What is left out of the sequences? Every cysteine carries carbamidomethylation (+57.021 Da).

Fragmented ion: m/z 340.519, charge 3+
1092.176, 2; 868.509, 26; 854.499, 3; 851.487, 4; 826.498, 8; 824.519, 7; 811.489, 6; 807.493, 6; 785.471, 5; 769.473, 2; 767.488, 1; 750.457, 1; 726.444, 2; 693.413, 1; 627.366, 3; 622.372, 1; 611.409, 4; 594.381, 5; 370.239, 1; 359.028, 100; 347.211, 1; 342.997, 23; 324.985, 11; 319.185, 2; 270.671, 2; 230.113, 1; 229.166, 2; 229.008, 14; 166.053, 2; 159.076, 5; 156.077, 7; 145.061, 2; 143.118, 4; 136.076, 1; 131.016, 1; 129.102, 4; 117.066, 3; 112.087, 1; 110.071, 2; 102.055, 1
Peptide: SGGIRRVAGM[+15.9949]
ID confidence: 40%
Close rivals: none close
What each peak is:
166.053 y1
145.061 b2
627.366 b6
726.444 b7
854.499 b9
102.055 y1-CH4SO
159.076 y2-CH4SO
230.113 y3-CH4SO
811.489 y8-CH4SO
868.509 y9-CH4SO
117.066 a2
826.498 a9
319.185 parent-CH4SO^3
112.087 immonium R-NH3

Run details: The sample analysed here came from Pseudomonas aeruginosa PAO1. Experimental condition: strain: MPAO1; extract: in-gel protease digest. For digestion, chymotrypsin was used. Acquisition instrument: Q Exactive HF.